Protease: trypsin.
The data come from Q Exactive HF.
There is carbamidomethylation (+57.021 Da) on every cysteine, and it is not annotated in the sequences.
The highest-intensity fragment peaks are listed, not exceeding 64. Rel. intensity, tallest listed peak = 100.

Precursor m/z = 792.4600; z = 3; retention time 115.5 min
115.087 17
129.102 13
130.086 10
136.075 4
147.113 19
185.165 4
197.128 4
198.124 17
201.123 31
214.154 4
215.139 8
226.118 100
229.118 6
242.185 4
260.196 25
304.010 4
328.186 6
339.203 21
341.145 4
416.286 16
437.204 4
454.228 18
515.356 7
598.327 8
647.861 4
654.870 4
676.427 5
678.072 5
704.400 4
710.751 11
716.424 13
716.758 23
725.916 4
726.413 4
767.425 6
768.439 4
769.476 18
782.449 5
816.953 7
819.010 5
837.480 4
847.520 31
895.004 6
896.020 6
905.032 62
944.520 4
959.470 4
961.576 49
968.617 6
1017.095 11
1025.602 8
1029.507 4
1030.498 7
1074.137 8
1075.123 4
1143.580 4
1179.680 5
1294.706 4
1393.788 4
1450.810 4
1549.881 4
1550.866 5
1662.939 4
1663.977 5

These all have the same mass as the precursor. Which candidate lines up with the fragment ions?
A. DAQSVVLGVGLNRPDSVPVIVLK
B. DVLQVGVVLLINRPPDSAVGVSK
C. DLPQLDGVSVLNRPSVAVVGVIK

Candidate C: DLPQLDGVSVLNRPSVAVVGVIK. In terms of matched b and y ions, the counts are 2 for A, 2 for B and 15 for C.

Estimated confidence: 0.99
Matched peaks:
ion	m/z
y1-H2O	129.102
y1-NH3	130.086
y1	147.113
int(PQ-CO)	198.124
a2	201.123
int(PQ)	226.118
b2	229.118
y2-H2O	242.185
y2	260.196
int(LPQ)	339.203
y4	416.286
b4-NH3	437.204
b4	454.228
y5	515.356
y13 2+	676.427
y21 3+	716.424
y21 3+ M+1	716.758
y15 2+	769.476
y16 2+	819.010
y17 2+	847.520
y18-H2O 2+	896.020
y18 2+	905.032
y19 2+	961.576
y10	968.617
y20-NH3 2+	1017.095
y20 2+	1025.602
y21 2+	1074.137